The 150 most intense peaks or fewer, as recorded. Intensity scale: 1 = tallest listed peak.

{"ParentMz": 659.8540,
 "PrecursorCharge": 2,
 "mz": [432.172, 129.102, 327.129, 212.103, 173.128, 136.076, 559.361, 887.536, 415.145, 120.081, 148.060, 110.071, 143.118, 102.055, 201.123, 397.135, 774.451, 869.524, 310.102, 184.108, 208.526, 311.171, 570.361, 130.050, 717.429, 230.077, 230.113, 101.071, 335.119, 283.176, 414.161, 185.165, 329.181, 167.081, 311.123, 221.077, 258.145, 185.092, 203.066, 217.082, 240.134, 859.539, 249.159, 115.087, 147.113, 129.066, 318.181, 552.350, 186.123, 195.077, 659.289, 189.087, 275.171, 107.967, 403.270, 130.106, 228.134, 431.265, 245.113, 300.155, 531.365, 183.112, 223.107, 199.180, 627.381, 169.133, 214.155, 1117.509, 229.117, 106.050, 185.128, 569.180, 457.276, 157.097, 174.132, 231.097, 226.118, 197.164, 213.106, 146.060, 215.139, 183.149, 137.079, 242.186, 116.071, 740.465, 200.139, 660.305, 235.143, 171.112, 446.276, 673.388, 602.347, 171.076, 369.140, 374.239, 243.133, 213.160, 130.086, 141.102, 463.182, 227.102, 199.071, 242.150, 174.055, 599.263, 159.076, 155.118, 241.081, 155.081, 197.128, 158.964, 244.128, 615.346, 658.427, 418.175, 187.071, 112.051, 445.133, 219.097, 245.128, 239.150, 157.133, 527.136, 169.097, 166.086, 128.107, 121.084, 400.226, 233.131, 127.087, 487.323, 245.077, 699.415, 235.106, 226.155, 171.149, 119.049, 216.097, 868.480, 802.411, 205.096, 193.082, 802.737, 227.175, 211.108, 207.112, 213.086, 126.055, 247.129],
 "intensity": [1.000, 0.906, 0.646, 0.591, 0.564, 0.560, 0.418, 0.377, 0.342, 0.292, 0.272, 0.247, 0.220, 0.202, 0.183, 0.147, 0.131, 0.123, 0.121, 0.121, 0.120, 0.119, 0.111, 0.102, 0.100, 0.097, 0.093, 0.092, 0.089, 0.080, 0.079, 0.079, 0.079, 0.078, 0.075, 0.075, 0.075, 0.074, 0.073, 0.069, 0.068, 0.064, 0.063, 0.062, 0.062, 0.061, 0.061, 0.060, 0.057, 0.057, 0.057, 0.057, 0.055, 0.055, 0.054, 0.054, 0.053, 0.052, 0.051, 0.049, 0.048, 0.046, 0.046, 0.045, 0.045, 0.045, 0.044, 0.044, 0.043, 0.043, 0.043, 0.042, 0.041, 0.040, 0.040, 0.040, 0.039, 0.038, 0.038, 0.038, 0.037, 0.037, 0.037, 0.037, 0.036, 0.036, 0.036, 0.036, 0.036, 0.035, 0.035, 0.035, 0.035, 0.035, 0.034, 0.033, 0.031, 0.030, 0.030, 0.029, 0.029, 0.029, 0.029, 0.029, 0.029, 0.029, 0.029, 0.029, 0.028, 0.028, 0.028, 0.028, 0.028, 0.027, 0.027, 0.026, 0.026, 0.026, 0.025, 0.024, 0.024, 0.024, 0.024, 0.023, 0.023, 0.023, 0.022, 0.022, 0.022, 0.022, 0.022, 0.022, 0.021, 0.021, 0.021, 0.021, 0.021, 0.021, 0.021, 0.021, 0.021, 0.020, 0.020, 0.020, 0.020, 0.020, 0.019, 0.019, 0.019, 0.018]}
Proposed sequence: AGTVKLFGLPNDS
Confidence in the match: 0.99
Theoretical neutral mass: 1317.6929 Da
Precursor error: +0.4 ppm
Source protein: THO complex subunit 3 (THOC3, Q96J01)
Protein positions: 339-351
Species: Homo sapiens
Order not shown by the fragments: A1-G2
Peaks accounted for: 101.071 = a2, 106.050 = y1, 120.081 = imm. F, 121.084 = imm. F M+1, 129.066 = b2, 203.066 = y2-18, 212.103 = b3-18, 213.106 = b3-18 M+1, 221.077 = y2, 230.113 = b3, 240.134 = GTV-18 internal, 258.145 = GTV internal, 311.171 = b4-18, 318.181 = LFG internal, 327.129 = PND internal, 329.181 = b4, 335.119 = y3, 414.161 = y4-18, 415.145 = y4-17, 431.265 = LFGL internal, 432.172 = y4, 446.276 = KLFG internal, 457.276 = b5, 552.350 = b6-18, 570.361 = b6, 699.415 = b7-18, 717.429 = b7, 774.451 = b8, 859.539 = a9, 869.524 = b9-18, 887.536 = b9

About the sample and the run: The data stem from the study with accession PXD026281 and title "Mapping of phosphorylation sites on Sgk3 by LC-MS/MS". Organism: Homo sapiens. Recorded for this sample: strain: HEK 293T cells (expression host); material: purified recombinant Sgk3 protein; extract: GluC digest. Digestion protease: Glu-C. Data were collected on Q Exactive. Peaks come from MaxQuant's processed lists, in which most multiply charged fragments are given as 1+.